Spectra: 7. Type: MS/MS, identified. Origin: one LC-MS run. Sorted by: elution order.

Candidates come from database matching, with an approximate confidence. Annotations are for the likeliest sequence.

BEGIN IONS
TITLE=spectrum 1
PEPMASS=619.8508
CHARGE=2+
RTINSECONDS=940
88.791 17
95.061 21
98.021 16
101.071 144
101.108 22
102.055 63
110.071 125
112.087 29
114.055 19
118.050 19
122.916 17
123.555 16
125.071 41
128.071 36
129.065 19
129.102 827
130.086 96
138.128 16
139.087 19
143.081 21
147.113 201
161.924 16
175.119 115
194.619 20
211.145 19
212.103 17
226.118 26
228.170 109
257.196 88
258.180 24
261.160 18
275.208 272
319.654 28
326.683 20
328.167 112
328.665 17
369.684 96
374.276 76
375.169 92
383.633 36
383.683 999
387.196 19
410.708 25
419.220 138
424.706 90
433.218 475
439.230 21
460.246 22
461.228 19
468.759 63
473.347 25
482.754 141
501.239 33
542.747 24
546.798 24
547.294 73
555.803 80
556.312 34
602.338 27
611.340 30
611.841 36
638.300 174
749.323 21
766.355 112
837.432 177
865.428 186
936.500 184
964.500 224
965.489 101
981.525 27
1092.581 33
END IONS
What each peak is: [(101.07, "Q immonium"), (101.11, "K immonium"), (102.06, "E immonium"), (110.07, "H immonium"), (112.09, "R-NH3 immonium"), (129.10, "y1-H2O+"), (130.09, "y1-NH3+"), (147.11, "y1+"), (228.17, "internal-VK"), (257.20, "y2-H2O+"), (258.18, "y2-NH3+"), (275.21, "y2+"), (319.65, "b5++"), (374.28, "y3+"), (375.17, "b6-NH3++"), (383.68, "b6++"), (387.20, "b3+"), (424.71, "b7-NH3++"), (433.22, "b7++"), (473.35, "y4+"), (482.75, "b8++"), (501.24, "b4+"), (546.80, "b9++"), (611.34, "prec-NH3++"), (611.84, "prec-NH3++ isotope"), (638.30, "b5+"), (766.36, "b6+"), (837.43, "a7+"), (865.43, "b7+"), (936.50, "a8+"), (964.50, "b8+"), (1092.58, "b9+")]
Likeliest peptide: RTENHQVVKK (prob. 0.99)

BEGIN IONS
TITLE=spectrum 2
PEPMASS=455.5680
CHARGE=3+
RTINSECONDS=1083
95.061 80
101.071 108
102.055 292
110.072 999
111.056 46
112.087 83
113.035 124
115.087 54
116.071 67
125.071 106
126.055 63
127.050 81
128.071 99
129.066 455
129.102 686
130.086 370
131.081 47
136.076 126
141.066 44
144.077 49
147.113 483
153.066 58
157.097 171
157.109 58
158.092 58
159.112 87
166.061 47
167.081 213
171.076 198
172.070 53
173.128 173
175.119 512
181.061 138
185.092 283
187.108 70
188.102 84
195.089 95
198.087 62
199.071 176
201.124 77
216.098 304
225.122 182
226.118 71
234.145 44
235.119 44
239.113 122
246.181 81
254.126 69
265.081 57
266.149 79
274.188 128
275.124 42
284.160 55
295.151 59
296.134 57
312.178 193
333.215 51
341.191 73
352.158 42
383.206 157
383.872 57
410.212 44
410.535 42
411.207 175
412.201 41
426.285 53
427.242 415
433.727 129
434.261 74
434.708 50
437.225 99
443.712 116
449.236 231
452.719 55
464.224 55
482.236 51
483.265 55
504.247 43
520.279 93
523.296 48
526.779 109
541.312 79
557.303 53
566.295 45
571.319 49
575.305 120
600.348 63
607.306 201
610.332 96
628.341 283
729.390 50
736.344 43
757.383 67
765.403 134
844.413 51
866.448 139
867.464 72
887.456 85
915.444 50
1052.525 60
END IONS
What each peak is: [(110.07, "H immonium"), (129.10, "y1-H2O+"), (130.09, "y1-NH3+"), (147.11, "y1+"), (188.10, "a2+"), (198.09, "b2-H2O+"), (199.07, "b2-NH3+"), (216.10, "b2+"), (246.18, "y2+"), (266.15, "internal-PSV-H2O"), (284.16, "internal-PSV"), (296.13, "internal-THG"), (333.22, "y3+"), (383.21, "y7++"), (383.87, "y11+++"), (433.73, "y8++"), (434.26, "y4+"), (483.27, "y9++"), (526.78, "y10++"), (566.30, "y11-H2O++"), (571.32, "y5+"), (575.31, "y11++"), (610.33, "y6-H2O+"), (628.34, "y6+"), (765.40, "y7+"), (866.45, "y8+")]
Likeliest peptide: TNPSVTHGHTSVK (prob. 0.99)

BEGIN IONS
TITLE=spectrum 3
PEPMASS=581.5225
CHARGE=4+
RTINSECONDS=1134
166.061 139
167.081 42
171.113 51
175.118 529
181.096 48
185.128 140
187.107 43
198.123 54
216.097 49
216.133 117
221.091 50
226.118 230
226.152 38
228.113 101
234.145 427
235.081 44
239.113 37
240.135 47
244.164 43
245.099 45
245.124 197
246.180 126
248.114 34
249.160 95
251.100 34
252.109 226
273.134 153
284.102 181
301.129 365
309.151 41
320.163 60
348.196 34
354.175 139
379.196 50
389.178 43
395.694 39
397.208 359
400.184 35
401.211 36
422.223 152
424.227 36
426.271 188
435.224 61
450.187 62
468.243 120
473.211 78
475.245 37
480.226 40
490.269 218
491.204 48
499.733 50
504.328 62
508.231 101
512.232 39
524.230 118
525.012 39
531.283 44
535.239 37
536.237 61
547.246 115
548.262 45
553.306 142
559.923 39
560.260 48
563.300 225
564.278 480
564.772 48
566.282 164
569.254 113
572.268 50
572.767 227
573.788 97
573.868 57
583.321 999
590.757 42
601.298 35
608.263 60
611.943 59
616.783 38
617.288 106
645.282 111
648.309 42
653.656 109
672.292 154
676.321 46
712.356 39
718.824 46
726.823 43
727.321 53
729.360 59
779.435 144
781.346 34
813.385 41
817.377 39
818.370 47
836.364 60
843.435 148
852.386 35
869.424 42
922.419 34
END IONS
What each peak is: [(246.18, "y2+"), (273.13, "a2+"), (301.13, "b2+"), (422.22, "y7++"), (426.27, "y4-CH4SO+"), (490.27, "y4+"), (569.25, "b13+++"), (601.30, "y5-NH3+"), (608.26, "b9++"), (611.94, "b14+++"), (672.29, "b10++"), (729.36, "y6-NH3+"), (779.44, "y7-CH4SO+"), (836.36, "b6+"), (843.44, "y7+")]
Likeliest peptide: YHNHFHHNQQHPQQPM(ox)VK (prob. 0.90)

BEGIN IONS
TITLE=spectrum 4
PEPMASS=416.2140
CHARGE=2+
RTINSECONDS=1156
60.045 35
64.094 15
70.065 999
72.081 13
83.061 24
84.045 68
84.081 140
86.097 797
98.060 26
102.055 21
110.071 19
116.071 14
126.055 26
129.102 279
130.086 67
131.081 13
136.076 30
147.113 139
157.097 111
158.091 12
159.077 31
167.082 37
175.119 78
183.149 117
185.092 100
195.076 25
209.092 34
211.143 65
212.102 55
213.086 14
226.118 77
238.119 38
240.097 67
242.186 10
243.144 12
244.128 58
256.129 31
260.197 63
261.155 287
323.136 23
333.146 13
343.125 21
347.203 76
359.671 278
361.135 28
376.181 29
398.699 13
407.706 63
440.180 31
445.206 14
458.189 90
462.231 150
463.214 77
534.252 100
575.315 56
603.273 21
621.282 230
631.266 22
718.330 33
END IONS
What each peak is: [(60.05, "S immonium"), (70.07, "P immonium"), (84.08, "K-NH3 immonium"), (86.10, "L/I immonium"), (129.10, "y1-H2O+"), (130.09, "y1-NH3+"), (131.08, "internal-SA-CO"), (147.11, "y1+"), (157.10, "internal-PS-CO"), (159.08, "internal-SA"), (167.08, "internal-PS-H2O"), (183.15, "a2+"), (185.09, "internal-PS"), (211.14, "b2+"), (238.12, "internal-PSA-H2O"), (243.14, "y2-H2O+"), (244.13, "y2-NH3+"), (256.13, "internal-PSA"), (261.16, "y2+"), (359.67, "y7++"), (361.14, "internal-SASD"), (376.18, "y3+"), (445.21, "y4-H2O+"), (458.19, "internal-PSASD"), (463.21, "y4+"), (534.25, "y5+"), (603.27, "y6-H2O+"), (621.28, "y6+"), (718.33, "y7+")]
Likeliest peptide: LPSASDNK (prob. 0.99)

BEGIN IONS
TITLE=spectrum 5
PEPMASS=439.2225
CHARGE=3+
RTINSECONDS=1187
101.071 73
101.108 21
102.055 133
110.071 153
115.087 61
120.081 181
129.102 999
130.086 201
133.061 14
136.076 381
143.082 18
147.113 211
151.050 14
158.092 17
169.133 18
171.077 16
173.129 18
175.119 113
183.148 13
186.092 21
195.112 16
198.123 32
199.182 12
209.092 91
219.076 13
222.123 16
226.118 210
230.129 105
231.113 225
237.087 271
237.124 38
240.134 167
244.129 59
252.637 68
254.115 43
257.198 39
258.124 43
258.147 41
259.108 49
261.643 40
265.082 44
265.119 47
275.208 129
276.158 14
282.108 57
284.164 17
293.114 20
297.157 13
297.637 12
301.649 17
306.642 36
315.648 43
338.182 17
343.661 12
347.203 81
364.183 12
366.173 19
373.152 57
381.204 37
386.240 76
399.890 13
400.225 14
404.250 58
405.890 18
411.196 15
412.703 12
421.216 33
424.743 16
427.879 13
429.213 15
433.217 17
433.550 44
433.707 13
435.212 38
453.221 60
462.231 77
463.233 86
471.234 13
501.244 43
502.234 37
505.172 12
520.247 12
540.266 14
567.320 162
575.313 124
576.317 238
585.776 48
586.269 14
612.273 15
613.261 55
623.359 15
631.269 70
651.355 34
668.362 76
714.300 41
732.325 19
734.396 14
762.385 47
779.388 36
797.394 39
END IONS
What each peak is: [(101.07, "a1+"), (101.11, "K immonium"), (102.06, "E immonium"), (120.08, "F immonium"), (129.10, "y1-H2O+"), (130.09, "y1-NH3+"), (136.08, "Y immonium"), (147.11, "y1+"), (257.20, "y2-H2O+"), (258.12, "b2-H2O+"), (259.11, "b2-NH3+"), (275.21, "y2+"), (284.16, "y4++"), (315.65, "b5-H2O++"), (366.17, "b6-H2O++"), (373.15, "b3-H2O+"), (386.24, "y3-H2O+"), (404.25, "y3+"), (433.22, "prec-H2O+++"), (433.55, "prec-NH3+++"), (501.24, "b4-H2O+"), (502.23, "b4-NH3+"), (631.27, "b5-NH3+"), (668.36, "y5+"), (732.33, "b6-NH3+"), (779.39, "y6-H2O+")]
Likeliest peptide: QFDKETYEKK (prob. 0.99)

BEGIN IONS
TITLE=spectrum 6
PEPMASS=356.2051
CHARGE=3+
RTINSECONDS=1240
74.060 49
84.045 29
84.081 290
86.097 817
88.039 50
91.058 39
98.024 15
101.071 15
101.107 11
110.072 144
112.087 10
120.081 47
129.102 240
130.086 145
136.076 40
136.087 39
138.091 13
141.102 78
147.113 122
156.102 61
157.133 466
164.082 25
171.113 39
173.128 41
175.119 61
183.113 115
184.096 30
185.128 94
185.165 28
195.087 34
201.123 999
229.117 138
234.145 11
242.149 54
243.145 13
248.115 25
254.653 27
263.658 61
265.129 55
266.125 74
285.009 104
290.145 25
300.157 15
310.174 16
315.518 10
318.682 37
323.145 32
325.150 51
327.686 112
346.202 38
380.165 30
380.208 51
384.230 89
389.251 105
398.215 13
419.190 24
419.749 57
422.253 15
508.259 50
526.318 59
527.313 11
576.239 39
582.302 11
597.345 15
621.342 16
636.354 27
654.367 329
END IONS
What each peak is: [(74.06, "y1++"), (84.08, "K-NH3 immonium"), (86.10, "L/I immonium"), (88.04, "a1+"), (101.11, "K immonium"), (110.07, "H immonium"), (129.10, "y1-H2O+"), (130.09, "y1-NH3+"), (147.11, "y1+"), (157.13, "internal-LA-CO"), (171.11, "internal-IG"), (185.13, "internal-LA"), (195.09, "internal-HG"), (201.12, "a2+"), (229.12, "b2+"), (242.15, "internal-AIG"), (243.15, "internal-GGK"), (263.66, "y5++"), (266.13, "internal-GAH"), (300.16, "b3+"), (323.15, "internal-GAHG"), (327.69, "y7++"), (384.23, "y8++"), (389.25, "y4+"), (419.75, "y9++"), (597.35, "y6+"), (654.37, "y7+")]
Likeliest peptide: DLAIGAHGGKK (prob. 0.99)

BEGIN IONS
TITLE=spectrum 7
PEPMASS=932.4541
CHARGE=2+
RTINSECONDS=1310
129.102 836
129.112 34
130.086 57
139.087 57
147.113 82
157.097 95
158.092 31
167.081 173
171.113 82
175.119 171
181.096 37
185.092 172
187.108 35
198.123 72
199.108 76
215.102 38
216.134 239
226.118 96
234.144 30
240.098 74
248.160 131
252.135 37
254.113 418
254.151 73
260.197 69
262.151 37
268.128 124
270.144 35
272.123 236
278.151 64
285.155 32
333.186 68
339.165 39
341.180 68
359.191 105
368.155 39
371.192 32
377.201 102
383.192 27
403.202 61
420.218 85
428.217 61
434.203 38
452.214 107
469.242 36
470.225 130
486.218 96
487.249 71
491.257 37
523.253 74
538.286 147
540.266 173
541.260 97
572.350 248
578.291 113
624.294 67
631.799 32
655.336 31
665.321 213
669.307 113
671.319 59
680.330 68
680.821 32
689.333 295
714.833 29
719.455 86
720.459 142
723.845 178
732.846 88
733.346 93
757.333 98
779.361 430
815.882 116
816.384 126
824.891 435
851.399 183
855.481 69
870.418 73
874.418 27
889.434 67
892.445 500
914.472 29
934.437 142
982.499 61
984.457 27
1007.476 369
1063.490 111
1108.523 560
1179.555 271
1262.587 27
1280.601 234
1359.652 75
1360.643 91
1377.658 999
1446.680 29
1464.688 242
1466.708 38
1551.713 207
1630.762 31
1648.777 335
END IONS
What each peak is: [(129.11, "R immonium"), (157.10, "internal-PS-CO"), (158.09, "y1-NH3+"), (167.08, "internal-PS-H2O"), (175.12, "y1+"), (185.09, "internal-PS"), (198.12, "b2-H2O+"), (199.11, "b2-NH3+"), (216.13, "b2+"), (252.14, "internal-PTA-H2O"), (254.11, "internal-PSS-H2O"), (262.15, "y2+"), (270.14, "internal-PTA"), (272.12, "internal-PSS"), (333.19, "y3+"), (371.19, "internal-PTAT"), (383.19, "b4-NH3+"), (420.22, "y4+"), (469.24, "b5-H2O+"), (470.23, "b5-NH3+"), (486.22, "internal-PTATD"), (487.25, "b5+"), (491.26, "y5+"), (541.26, "internal-PSSPTA"), (578.29, "y6+"), (631.80, "y13-H2O++"), (665.32, "y7+"), (680.33, "y14-H2O++"), (680.82, "y14-NH3++"), (689.33, "y14++"), (723.85, "y15-H2O++"), (732.85, "y15++"), (733.35, "y15++ isotope"), (779.36, "y8+"), (815.88, "y17-H2O++"), (816.38, "y17-NH3++"), (824.89, "y17++"), (892.45, "y9+"), (1007.48, "y10+"), (1108.52, "y11+"), (1179.56, "y12+"), (1262.59, "y13-H2O+"), (1280.60, "y13+"), (1359.65, "y14-H2O+"), (1360.64, "y14-NH3+"), (1377.66, "y14+"), (1446.68, "y15-H2O+"), (1464.69, "y15+"), (1551.71, "y16+"), (1630.76, "y17-H2O+"), (1648.78, "y17+")]
Likeliest peptide: SKPSSPTATDINSSASASR (prob. 0.99)

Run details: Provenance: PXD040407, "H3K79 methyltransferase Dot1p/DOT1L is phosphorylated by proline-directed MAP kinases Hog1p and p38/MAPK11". Species sampled: Saccharomyces cerevisiae. Peptides analysed by nano-LC-MS/MS with HCD on an Orbitrap (Q Exactive). Sample details: material: purified Dot1p protein (gel band). Digestion enzyme: trypsin. Acquired on Q Exactive HF.